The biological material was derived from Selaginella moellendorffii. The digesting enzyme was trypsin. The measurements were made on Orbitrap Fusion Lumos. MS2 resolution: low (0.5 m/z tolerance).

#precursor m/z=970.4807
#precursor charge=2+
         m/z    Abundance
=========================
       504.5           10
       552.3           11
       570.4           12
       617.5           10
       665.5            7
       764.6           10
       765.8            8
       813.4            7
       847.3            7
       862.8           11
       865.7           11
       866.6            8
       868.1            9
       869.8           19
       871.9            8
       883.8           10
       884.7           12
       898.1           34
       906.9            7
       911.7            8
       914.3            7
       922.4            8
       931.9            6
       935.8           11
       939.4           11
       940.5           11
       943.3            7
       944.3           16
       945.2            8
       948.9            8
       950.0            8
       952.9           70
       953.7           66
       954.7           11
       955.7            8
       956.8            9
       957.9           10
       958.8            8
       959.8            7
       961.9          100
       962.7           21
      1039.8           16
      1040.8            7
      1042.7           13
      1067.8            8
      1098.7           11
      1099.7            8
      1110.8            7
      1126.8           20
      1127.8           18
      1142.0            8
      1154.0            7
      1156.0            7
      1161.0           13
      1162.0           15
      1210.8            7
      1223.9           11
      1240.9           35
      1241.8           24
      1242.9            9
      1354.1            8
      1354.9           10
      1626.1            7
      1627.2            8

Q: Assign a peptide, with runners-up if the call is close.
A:
#1 QWGNTLNSSSTFIDTLR (prob. 0.99)

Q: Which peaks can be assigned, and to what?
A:
504.5: y4
570.4: b5-NH3
617.5: y5
764.6: y6
865.7: y7
906.9: y16²⁺
935.8: y8-NH3
952.9: y8
961.9: precursor-H2O²⁺
1039.8: y9
1040.8: y9+i
1126.8: y10
1127.8: y10+i
1240.9: y11
1241.8: y11+i
1626.1: y15
1627.2: y15+i

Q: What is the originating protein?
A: CBS domain-containing protein (SELMODRAFT_149040, D8RQF3), residues 186 to 202; number of other genes with the same peptide: 1.